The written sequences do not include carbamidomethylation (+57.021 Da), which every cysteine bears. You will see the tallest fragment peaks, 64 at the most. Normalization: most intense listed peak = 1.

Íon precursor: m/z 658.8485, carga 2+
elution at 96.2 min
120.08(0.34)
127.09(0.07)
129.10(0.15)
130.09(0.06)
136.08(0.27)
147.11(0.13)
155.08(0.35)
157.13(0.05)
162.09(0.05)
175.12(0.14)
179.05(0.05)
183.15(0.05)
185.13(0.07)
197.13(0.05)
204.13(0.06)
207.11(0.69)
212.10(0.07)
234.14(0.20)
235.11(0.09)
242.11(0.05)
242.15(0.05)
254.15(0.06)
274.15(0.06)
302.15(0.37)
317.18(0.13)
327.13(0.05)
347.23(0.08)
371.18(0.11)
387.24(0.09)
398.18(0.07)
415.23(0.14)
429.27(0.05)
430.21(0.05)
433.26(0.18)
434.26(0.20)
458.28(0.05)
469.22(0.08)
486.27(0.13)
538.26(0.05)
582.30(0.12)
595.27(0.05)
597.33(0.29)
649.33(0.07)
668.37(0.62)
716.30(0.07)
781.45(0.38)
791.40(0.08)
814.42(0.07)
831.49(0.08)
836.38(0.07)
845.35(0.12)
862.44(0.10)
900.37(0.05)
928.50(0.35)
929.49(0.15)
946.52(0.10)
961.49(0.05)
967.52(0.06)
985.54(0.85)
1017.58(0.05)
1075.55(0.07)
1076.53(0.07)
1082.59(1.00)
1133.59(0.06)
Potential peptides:
* SFPGFLAYSLSK: high
Mods: none
Elemental formula: C64H93N13O17
Calculated monoisotopic mass: 1315.6812 Da
Matched intensity: 63%
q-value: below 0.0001
Measured neutral mass: 1315.682 Da
Matched peaks: 147.11 -> y1 | 234.14 -> y2 | 347.23 -> y3 | 434.26 -> y4 | 597.33 -> y5 | 668.37 -> y6 | 781.45 -> y7 | 985.54 -> y9 | 1082.59 -> y10 | 235.11 -> b2 | 649.33 -> b6 | 129.10 -> y1-18 | 130.09 -> y1-17 | 967.52 -> y9-18 | 207.11 -> a2 | 127.09 -> internal PG-28 | 155.08 -> internal PG | 157.13 -> internal LA-28 | 185.13 -> internal LA | 302.15 -> internal FPG | 415.23 -> internal PGFL | 486.27 -> internal PGFLA | 136.08 -> Imm-Y

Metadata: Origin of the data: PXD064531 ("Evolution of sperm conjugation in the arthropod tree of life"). The sample: organism: Cuerna striata; material: spermatostyles (pooled from several males); extract: SDS-PAGE gel slice, in-gel tryptic digest; fraction: gel slice 2. Digestion protease: trypsin. MS instrument: Orbitrap Fusion Lumos.